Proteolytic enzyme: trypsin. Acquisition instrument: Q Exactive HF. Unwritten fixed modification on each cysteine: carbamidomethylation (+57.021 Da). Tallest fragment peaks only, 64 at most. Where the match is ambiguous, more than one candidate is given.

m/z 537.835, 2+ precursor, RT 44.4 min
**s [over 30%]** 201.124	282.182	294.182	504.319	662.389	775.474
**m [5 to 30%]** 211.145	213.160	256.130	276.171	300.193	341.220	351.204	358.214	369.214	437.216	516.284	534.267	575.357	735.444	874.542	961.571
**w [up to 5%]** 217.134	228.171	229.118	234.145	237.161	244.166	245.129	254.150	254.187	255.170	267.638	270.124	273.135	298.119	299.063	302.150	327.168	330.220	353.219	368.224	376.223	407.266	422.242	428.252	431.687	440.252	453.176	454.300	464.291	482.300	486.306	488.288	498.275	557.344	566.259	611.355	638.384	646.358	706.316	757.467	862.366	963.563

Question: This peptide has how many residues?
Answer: Residue count: 10.

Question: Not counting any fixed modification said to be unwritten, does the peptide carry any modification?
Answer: No, nothing to report.

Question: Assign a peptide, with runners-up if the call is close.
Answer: LSVISAPIFK
Conf.: near certain

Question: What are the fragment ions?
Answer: 201.12 is b2; 211.15 is internal PI; 213.16 is internal VI; 256.13 is internal SAP; 276.17 is y2-H2O; 282.18 is b3-H2O; 294.18 is y2; 300.19 is b3; 358.21 is internal PIF; 369.21 is internal ISAP; 407.27 is y3; 482.30 is b5-H2O; 486.31 is y4-H2O; 504.32 is y4; 575.36 is y5; 662.39 is y6; 757.47 is y7-H2O; 775.47 is y7; 874.54 is y8; 961.57 is y9

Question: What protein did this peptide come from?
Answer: Hemolin (C7ASJ3), residues 329 to 338; it is shared, with other genes numbering 1.